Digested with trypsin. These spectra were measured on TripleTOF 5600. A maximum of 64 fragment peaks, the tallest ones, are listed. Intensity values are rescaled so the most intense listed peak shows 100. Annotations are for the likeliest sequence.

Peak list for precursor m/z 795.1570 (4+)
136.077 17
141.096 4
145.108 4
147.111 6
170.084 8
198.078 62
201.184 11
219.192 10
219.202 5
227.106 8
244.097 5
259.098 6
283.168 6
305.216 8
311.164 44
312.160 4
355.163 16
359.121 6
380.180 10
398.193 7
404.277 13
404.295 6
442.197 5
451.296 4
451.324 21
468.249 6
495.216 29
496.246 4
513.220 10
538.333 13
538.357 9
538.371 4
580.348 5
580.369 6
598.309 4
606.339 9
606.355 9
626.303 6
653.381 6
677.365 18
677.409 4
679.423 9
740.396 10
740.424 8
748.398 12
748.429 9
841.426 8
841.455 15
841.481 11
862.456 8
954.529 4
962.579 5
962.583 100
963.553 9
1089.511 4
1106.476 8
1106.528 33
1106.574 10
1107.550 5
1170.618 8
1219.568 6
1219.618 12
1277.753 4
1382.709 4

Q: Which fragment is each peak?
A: 451.324 = y(1) +K[iTRAQ8plex]; 538.357 = y(2) +S; 653.381 = y(3) +D; 740.396 = y(4) +S; 841.455 = y(5) +T; 954.529 = y(6) +I; 1170.618 = y(8) +SE; 404.277 = b(1) +[iTRAQ8plex]-V; 606.339 = b(3) +SD; 677.365 = b(4) +A; 748.429 = b(5) +A; 862.456 = b(6) +N; 1106.528 = b(8) +ED; 1219.618 = b(9) +L; 1089.511 = b(8)-NH3; 355.163 = internal PEQ; 359.121 = internal NED; 468.249 = internal PEQL; 136.077 = imm Y

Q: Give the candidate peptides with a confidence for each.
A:
1. [iTRAQ8plex]-VSDAANEDLYSPEQLASEITSDSK[iTRAQ8plex] 0.99

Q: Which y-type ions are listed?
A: y1, y2, y3, y4, y5, y6 and y8.

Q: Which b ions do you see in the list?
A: b1, b3, b4, b5, b6, b8 and b9.

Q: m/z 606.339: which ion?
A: The signal at m/z 606.339 is annotated b(3): the first 3 residues (VSD), charge 1+.